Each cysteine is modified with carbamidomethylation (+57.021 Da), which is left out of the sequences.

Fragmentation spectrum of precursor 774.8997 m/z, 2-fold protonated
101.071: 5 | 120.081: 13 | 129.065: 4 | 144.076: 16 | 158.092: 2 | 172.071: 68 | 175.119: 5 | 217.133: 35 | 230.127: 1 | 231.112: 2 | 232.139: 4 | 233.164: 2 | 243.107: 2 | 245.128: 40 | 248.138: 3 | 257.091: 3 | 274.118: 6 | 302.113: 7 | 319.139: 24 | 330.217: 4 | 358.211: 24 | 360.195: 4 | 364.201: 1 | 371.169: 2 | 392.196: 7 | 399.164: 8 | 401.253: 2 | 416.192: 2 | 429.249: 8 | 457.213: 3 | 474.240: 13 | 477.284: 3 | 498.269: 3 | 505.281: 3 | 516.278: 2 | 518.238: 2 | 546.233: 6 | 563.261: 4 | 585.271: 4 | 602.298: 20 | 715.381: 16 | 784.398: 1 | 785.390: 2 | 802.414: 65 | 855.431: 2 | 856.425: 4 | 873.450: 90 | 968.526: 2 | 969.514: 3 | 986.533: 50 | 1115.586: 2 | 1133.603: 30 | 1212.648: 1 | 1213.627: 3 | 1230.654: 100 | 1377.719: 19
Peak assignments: 175.12 = y1, 232.14 = y2, 563.26 = y5, 1133.60 = y11, 1230.65 = y12, 319.14 = b3, 416.19 = b4, 873.45 = b9, 986.53 = b10, 158.09 = y1-NH3, 546.23 = y5-NH3, 1115.59 = y11-H2O, 1212.65 = y12-H2O, 1213.63 = y12-NH3, 302.11 = b3-NH3, 399.16 = b4-NH3, 855.43 = b9-H2O, 856.43 = b9-NH3, 968.53 = b10-H2O, 969.51 = b10-NH3, 144.08 = internal-GN-CO, 172.07 = internal-GN, 120.08 = imm(F)
Peptide call: FGNPAISVSLSPM(+15.99)GR 0.75 / something unlisted 0.25
Precursor neutral mass: 1547.785 Da

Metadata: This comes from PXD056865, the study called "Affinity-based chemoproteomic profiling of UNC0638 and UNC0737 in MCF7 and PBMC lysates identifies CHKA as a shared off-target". Source species: Homo sapiens. Sample details: strain: peripheral blood mononuclear cells; material: whole cell lysate; extract: affinity pull-down on immobilised UNC0965 (biotinylated UNC0638). Protease for the digest: trypsin. The measurements were made on Q Exactive. Fragment m/z values are singly charged equivalents where a charge could be assigned, and as recorded otherwise.